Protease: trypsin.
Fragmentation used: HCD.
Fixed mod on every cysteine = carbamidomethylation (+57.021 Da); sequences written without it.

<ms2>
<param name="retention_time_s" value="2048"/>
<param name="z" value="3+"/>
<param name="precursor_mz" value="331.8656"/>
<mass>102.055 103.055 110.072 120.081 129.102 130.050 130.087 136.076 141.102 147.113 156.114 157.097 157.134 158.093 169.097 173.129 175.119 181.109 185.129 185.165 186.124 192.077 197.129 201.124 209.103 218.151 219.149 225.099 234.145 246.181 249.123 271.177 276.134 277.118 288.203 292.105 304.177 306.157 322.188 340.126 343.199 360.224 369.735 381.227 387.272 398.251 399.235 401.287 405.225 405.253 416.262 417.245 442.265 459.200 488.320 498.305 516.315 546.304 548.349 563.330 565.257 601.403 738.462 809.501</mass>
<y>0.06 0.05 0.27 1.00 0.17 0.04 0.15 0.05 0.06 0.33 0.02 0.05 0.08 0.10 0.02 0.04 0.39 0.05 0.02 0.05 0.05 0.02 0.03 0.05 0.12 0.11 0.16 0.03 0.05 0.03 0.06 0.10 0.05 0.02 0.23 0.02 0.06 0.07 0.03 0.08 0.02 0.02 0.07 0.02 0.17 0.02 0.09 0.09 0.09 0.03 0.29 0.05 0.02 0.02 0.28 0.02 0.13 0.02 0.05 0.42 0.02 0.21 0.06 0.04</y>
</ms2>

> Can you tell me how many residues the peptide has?
A total of 9 residues.

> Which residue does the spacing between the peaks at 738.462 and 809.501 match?
The spacing comes out at 71.039. That corresponds to alanine (A), residue mass 71.037.

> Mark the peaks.
175.119 [y1]; 288.203 [y2]; 401.287 [y3]; 488.320 [y4]; 601.403 [y5]; 738.462 [y6]; 369.735 [y6^2]; 809.501 [y7]; 405.253 [y7^2]; 158.093 [y1-NH3]; 271.177 [y2-NH3]; 157.097 [a2]; 306.157 [PAH internal]; 322.188 [AHL internal]; 110.072 [immonium H]

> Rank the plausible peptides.
#1 SPAHLSLIR - almost certain

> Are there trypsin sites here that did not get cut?
None.

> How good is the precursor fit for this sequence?
The calculated value is m/z 331.8662, and the resulting error is -1.8 ppm.